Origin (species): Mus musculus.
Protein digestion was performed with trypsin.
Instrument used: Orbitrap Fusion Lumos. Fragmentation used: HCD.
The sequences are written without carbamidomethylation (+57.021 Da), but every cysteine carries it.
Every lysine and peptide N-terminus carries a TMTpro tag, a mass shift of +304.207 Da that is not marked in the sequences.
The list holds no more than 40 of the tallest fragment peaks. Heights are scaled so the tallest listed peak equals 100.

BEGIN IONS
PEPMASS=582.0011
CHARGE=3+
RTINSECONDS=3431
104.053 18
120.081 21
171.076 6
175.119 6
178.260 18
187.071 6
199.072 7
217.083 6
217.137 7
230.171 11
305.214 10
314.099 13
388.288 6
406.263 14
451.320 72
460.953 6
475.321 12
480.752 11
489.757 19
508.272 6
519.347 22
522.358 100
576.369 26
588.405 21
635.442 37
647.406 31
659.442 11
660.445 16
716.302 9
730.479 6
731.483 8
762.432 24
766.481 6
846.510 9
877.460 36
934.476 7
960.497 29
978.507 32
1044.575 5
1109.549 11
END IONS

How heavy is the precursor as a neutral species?
M = (m/z − 1.00728) × 3 = 1742.981 Da.

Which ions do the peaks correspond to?
104.053 = immonium M; 187.071 = internal AD; 199.072 = internal DT-H2O; 217.083 = internal DT; 305.214 = cleaved tag; 406.263 = b1; 451.320 = y1; 519.347 = b2; 522.358 = y2; 576.369 = b3; 635.442 = y3; 647.406 = b4; 762.432 = b5; 766.481 = y4; 877.460 = b6; 960.497 = b7-H2O; 978.507 = b7; 1109.549 = b8

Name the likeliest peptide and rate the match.
TLGADDTMLAK - 0.99

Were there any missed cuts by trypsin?
Zero missed sites.